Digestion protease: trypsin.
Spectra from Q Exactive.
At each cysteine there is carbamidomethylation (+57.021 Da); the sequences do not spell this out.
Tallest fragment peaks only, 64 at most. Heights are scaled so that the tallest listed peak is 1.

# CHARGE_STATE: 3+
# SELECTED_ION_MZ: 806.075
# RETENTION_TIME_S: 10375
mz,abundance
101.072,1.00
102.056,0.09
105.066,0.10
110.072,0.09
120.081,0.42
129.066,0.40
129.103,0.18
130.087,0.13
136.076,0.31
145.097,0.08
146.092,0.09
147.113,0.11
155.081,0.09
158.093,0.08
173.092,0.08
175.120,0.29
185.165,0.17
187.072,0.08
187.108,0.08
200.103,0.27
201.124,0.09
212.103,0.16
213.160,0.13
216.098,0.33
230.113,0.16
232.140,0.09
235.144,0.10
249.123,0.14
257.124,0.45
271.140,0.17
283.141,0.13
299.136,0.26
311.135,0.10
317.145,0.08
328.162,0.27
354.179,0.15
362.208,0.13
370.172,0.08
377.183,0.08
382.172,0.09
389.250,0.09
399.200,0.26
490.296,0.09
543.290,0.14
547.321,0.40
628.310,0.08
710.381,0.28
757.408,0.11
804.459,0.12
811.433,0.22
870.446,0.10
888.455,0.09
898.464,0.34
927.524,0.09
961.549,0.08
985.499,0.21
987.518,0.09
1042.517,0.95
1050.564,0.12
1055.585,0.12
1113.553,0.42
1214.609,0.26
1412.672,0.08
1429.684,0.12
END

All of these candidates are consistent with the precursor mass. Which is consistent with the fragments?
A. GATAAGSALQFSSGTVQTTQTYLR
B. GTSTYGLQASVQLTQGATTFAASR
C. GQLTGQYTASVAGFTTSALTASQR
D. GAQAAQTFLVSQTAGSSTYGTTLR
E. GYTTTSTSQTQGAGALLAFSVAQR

Option D, GAQAAQTFLVSQTAGSSTYGTTLR.

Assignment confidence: secure
Labelled peaks:
175.120 y1
389.250 y3
490.296 y4
547.321 y5
710.381 y6
811.433 y7
898.464 y8
985.499 y9
1042.517 y10
1113.553 y11
1214.609 y12
1429.684 y14
129.066 b2
257.124 b3
328.162 b4
399.200 b5
628.310 b7
888.455 b9
987.518 b10
158.093 y1-17
1412.672 y14-17
311.135 b4-17
382.172 b5-17
870.446 b9-18
101.072 a2
145.097 internal TA-28
155.081 internal TA-18
173.092 internal TA
185.165 internal LV-28
187.108 internal VS
200.103 internal AQ
212.103 internal QT-18
213.160 internal LV
216.098 internal SQ
230.113 internal QT
249.123 internal TF
271.140 internal AQA
299.136 internal SQT-18
317.145 internal SQT
362.208 internal TFL
377.183 internal QTF
120.081 Imm-F
136.076 Imm-Y